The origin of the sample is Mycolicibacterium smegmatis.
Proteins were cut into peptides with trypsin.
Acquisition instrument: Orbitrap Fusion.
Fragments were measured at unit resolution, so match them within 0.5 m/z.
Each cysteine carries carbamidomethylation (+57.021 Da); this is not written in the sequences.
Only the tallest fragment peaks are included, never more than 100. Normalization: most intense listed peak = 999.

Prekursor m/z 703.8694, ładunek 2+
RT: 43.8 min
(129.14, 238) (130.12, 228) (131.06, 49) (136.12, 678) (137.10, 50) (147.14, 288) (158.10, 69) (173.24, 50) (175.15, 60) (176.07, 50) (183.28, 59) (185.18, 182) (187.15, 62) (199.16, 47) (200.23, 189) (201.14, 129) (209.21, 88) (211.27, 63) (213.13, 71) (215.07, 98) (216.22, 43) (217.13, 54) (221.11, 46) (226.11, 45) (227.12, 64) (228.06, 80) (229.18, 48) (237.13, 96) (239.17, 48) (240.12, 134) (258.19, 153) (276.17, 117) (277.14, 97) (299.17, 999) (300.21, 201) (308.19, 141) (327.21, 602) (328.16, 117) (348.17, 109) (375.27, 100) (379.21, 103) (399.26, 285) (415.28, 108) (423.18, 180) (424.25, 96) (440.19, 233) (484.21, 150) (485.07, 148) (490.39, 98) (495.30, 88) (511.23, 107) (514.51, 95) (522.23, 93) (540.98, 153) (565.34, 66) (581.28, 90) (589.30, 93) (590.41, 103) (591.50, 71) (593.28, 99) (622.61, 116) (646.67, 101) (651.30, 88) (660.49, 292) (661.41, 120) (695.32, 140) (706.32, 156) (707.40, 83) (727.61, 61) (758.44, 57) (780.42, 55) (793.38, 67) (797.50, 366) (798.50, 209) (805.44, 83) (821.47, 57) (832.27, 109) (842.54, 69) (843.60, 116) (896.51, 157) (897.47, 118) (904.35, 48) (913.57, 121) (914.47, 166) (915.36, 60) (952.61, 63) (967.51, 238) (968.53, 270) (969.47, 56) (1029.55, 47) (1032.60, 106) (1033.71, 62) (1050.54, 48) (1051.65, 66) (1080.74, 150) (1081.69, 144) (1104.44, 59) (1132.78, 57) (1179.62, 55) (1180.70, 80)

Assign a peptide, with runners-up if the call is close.
1) YYIAVHAVDVEK (99%)

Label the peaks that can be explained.
299.17 -> a2, 327.21 -> b2, 797.50 -> y7, 660.49 -> y6, 147.14 -> y1, 399.26 -> y7++, 129.14 -> y1-H2O, 967.51 -> y9, 440.19 -> b3, 798.50 -> y7 M+1, 896.51 -> y8, 540.98 -> y10++, 258.19 -> y2-H2O, 1080.74 -> y10, 661.41 -> y6 M+1, 276.17 -> y2, 622.61 -> y11++, 511.23 -> b4, 1032.60 -> b9, 375.27 -> y3, 490.39 -> y4, 589.30 -> y5, 1033.71 -> b9 M+1, 780.42 -> y7-NH3

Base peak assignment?
m/z 299.17 corresponds to a2, i.e. the first 2 residues (YY), charge 1+, minus CO.

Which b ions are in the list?
b2, b3, b4 and b9.

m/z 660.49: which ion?
mz=660.49; ion=y6; description=the last 6 residues (AVDVEK), charge 1+

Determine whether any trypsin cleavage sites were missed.
Missed cleavages: none.